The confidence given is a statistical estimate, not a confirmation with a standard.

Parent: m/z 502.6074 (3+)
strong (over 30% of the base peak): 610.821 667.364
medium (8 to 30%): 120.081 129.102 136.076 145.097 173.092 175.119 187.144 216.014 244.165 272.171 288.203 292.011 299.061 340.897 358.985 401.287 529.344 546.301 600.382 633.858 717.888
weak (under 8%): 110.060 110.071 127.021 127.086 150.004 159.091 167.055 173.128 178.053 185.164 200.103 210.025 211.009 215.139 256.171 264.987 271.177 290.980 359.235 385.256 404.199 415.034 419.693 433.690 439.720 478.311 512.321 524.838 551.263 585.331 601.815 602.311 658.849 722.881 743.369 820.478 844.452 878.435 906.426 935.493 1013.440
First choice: ATIERDGYAQILR (confidence 0.99)
Modified residues: none | Formula: C65H108N20O21 | Share of listed intensity explained: 59% | Neutral mass: 1504.800 Da | Stretches of unproven order: D6-G7
Peak identities:
136.076	immonium Y
145.097	a2
173.092	b2
175.119	y1
187.144	TI-CO internal
200.103	AQ internal
215.139	TI internal
271.177	y2-NH3
288.203	y2
401.287	y3
512.321	y4-NH3
529.344	y4
546.301	y9++
600.382	y5
601.815	y10-H2O++
602.311	y10-NH3++
610.821	y10++
658.849	y11-NH3++
667.364	y11++
717.888	y12++
743.369	b7
878.435	a8
906.426	b8
935.493	y8

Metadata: The study's record names Homo sapiens and Mus musculus. The peptides result from digestion with trypsin. The peptides were measured on Q Exactive.